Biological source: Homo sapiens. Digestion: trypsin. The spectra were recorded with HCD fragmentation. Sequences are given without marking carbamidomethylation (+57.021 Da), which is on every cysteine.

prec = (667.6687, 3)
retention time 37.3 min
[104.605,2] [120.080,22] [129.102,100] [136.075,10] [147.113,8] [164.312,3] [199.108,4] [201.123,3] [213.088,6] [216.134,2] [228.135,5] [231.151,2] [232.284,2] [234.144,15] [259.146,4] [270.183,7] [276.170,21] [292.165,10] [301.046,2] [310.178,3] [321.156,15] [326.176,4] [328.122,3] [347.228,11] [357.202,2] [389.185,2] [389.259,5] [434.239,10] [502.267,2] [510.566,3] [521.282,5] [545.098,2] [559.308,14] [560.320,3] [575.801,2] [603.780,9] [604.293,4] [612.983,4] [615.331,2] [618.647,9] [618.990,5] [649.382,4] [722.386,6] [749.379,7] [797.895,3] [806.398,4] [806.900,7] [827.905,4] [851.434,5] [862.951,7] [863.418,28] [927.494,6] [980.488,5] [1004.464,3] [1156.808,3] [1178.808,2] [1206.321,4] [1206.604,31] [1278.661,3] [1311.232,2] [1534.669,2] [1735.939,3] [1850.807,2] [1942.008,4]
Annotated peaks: 147.11 (y1 +K); 234.14 (y2 +S); 347.23 (y3 +L); 559.31 (y5 +PD); 722.39 (y6 +Y); 603.78 (y10^2); 863.42 (y14^2); 618.65 (y15^3 +K); 276.17 (b2 +FK); 389.26 (b3 +L); 575.80 (b9^2); 129.10 (y1-H2O); 216.13 (y2-H2O); 259.15 (b2-NH3); 502.27 (b8-H2O^2); 120.08 (immonium F); 136.08 (immonium Y)
Assignment: FKLN[+0.9840]YKPEEEYPDLSK (prob. 98%)
PTMs: deamidation on N4 | Calculated monoisotopic mass: 1999.9779 Da | Mass error: +3.2 ppm | Matched intensity: 54% | Backbone bonds with an ion: 10 of 15 | Measured neutral mass: 1999.984 Da | Order taken from the database: N4-K6, P7-E9, P12-D13